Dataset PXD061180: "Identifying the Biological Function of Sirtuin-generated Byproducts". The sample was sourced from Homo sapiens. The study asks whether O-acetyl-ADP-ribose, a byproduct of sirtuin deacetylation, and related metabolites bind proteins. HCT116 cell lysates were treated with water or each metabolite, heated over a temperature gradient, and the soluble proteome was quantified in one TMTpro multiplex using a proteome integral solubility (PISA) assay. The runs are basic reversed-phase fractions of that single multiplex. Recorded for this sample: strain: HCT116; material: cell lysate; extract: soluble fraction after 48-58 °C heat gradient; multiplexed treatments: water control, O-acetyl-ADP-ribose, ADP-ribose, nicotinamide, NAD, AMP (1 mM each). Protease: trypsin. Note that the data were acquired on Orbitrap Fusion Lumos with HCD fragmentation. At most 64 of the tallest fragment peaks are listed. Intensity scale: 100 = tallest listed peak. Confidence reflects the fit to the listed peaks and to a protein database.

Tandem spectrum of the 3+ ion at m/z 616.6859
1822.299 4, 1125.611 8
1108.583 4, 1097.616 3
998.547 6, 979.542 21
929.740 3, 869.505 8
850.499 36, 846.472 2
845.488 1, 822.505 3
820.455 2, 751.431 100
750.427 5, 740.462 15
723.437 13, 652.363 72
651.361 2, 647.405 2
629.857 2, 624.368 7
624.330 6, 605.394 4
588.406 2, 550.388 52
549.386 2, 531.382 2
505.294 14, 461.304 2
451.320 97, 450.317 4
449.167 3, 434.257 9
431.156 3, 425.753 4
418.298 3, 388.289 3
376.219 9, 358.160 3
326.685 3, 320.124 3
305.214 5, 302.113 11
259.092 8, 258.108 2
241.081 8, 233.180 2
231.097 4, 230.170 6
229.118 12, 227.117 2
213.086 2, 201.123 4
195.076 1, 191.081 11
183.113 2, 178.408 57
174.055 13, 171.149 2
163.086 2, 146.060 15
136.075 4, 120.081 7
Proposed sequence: [TMTpro]-EAFVVEEW[Trp->Kynurenin]VK[TMTpro] (0.90)
Mods: a TMTpro tag on the N-terminus, oxidation to kynurenine on W8 and a TMTpro tag on K10 | Formula: C74[13C]14H136N14[15N]4O24 | Monoisotopic mass: 1847.0326 Da | Error: +1.8 ppm | Explained intensity: 73% | Bonds covered: 9 of 9 | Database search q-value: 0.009 | Measured neutral mass: 1847.036 Da | Order not shown by the fragments: none
Fragment ions: immonium F (120.081); internal VE-CO (201.123); internal VE (229.118); internal EE-CO (231.097); internal EE-H2O (241.081); internal EE (259.092); internal EW[Trp->Kynurenin]-H2O (302.113); intact tag (305.214); internal EW[Trp->Kynurenin] (320.124); internal VEE (358.160); internal EEW[Trp->Kynurenin]-H2O (431.156); b(1) (434.257); internal EEW[Trp->Kynurenin] (449.167); y(1) (451.320); b(2) (505.294); y(2) (550.388); a(3) (624.368); b(3) (652.363); y(3)-NH3 (723.437); y(3) (740.462); b(4) (751.431); a(5) (822.505); b(5) (850.499); y(4) (869.505); b(6) (979.542); y(5) (998.547); y(6) (1097.616); b(7) (1108.583)